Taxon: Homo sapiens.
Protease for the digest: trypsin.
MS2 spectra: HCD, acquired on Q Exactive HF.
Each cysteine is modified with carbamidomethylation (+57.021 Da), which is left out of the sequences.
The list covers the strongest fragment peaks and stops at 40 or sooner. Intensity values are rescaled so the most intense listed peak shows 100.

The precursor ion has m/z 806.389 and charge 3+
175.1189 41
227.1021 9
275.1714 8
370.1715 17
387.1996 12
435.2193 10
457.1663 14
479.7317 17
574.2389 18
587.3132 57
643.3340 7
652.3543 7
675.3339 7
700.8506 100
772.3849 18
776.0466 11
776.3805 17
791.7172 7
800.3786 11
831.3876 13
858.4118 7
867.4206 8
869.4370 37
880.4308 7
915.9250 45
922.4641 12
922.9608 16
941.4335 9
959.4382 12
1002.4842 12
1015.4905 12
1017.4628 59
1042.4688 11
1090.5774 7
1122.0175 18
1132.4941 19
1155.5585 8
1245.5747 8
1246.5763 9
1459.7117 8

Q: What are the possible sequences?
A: ACRGELRDTILDWEDSLPDR (very high)

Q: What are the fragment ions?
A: 175.12 y1; 387.20 y3; 587.31 y5; 831.39 y7; 1017.46 y8; 1132.49 y9; 1245.57 y10; 1459.71 y12; 922.46 y15(2+); 1015.49 y17(2+); 574.24 b5; 479.73 b8(2+); 643.33 b11(2+); 700.85 b12(2+); 858.41 b14(2+); 915.93 b15(2+); 959.44 b16(2+); 1122.02 b19(2+); 370.17 b3-H2O; 941.43 b8-NH3; 1042.47 b9-NH3; 1155.56 b10-NH3; 800.38 prec-H2O(3+); 922.96 y15(2+) M+1; 1246.58 y10 M+1

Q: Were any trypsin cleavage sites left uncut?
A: 2, namely after R3 and R7.

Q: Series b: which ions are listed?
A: b5, b8, b11, b12, b14, b15, b16 and b19.

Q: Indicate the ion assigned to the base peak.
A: The signal at m/z 700.8506 corresponds to b12(2+), namely the first 12 residues (ACRGELRDTILD), charge 2+.

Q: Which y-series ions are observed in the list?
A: y1, y3, y5, y7, y8, y9, y10, y12, y15 and y17.